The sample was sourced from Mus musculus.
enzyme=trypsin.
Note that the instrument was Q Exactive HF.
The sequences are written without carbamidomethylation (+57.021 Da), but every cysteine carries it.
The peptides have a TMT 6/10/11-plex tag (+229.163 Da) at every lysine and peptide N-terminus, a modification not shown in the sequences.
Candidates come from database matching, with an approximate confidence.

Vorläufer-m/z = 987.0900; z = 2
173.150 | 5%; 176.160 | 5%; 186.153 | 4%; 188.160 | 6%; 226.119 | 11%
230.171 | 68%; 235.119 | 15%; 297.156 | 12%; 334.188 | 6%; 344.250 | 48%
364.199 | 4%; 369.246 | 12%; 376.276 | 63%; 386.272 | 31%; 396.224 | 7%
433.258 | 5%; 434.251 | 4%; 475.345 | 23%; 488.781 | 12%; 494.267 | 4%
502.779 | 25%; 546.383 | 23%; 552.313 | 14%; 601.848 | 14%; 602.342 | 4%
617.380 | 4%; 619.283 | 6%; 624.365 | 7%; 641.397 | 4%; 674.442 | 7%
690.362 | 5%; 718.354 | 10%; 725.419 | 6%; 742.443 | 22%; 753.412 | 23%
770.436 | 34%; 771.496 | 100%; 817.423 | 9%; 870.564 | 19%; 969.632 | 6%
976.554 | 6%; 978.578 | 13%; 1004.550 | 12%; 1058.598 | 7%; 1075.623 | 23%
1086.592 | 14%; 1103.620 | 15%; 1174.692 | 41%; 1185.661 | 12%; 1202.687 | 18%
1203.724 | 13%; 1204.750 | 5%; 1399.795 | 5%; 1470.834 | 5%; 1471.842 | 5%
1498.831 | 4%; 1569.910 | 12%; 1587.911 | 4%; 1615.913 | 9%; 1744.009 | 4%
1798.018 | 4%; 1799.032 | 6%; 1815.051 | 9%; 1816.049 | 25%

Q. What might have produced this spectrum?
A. RPASEPHVVPQAVK
Est. probability: 0.99

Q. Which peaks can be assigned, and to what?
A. 376.28 [y(1)], 475.35 [y(2)], 546.38 [y(3)], 674.44 [y(4)], 771.50 [y(5)], 870.56 [y(6)], 969.63 [y(7)], 1587.91 [y(13)], 386.27 [b(1)], 641.40 [b(4)], 770.44 [b(5)], 1004.55 [b(7)], 502.78 [b(7)²⁺], 1103.62 [b(8)], 552.31 [b(8)²⁺], 1202.69 [b(9)], 601.85 [b(9)²⁺], 1498.83 [b(12)], 1569.91 [y(13)-H2O], 624.37 [b(4)-NH3], 753.41 [b(5)-NH3], 494.27 [b(7)-NH3²⁺], 1086.59 [b(8)-NH3], 1185.66 [b(9)-NH3], 742.44 [a(5)], 976.55 [a(7)], 1075.62 [a(8)], 1174.69 [a(9)], 1470.83 [a(12)], 978.58 [parent-NH3²⁺], 226.12 [int PQ], 235.12 [int PH], 297.16 [int PQA], 334.19 [int PHV], 396.22 [int VPQA], 433.26 [int PHVV], 619.28 [int PASEPH], 230.17 [tag ion], 1471.84 [a(12) iso1]

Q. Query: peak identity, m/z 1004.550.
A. The peak at m/z 1004.550 comes from b(7), that is, the first 7 residues (RPASEPH), charge 1+.

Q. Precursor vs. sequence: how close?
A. Calculated m/z: 987.0885; error: +1.6 ppm.

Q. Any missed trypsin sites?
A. Missed cleavages: none.

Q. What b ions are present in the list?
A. b1, b4, b5, b7, b8, b9 and b12.